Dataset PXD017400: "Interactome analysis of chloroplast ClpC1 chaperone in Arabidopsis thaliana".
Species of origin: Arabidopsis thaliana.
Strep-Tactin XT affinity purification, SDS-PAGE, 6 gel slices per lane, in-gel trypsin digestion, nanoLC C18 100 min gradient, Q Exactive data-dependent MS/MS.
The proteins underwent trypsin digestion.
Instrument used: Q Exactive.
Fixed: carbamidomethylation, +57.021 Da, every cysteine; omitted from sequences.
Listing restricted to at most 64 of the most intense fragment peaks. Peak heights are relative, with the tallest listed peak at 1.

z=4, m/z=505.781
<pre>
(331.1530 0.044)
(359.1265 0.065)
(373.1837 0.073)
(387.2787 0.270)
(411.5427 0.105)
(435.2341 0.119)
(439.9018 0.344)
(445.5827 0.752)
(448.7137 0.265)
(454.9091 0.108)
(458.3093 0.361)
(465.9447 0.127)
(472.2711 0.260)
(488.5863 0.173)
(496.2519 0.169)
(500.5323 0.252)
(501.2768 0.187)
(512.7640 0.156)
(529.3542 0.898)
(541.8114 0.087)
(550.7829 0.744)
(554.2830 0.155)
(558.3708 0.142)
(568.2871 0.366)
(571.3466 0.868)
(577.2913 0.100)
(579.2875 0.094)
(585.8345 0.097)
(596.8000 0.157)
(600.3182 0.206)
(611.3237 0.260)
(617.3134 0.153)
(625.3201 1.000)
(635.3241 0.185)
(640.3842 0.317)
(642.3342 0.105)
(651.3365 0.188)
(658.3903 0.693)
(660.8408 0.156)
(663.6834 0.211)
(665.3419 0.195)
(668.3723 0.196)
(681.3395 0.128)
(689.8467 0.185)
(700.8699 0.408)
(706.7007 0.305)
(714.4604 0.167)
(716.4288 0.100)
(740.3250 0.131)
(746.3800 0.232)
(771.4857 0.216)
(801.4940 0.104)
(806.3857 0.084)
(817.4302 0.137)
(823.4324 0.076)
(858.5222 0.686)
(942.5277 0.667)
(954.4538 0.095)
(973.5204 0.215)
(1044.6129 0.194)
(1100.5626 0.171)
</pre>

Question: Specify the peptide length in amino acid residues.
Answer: Its length is 17 residues.

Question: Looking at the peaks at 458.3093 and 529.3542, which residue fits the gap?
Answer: The gap is 71.0449, which matches alanine (A), residue mass 71.0371.

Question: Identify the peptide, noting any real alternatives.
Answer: [Gln->pyro-Glu]-QRVEEDRKPQIEAAIVR
Probability correct: 99%
Competing matches: none

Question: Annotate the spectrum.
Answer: 387.2787 y3, 458.3093 y4, 529.3542 y5, 658.3903 y6, 771.4857 y7, 465.9447 y12(3+), 496.2519 b4, 740.3250 b6, 448.7137 b7(2+), 512.7640 b8(2+), 625.3201 b10(2+), 454.9091 b11(3+), 746.3800 b12(2+), 817.4302 b14(2+), 640.3842 y6-18, 501.2768 p-18(4+)

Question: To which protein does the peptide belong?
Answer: Cullin-3A (CUL3A, Q9ZVH4), residues 657 to 673 (not unique: other genes encoding it, 3).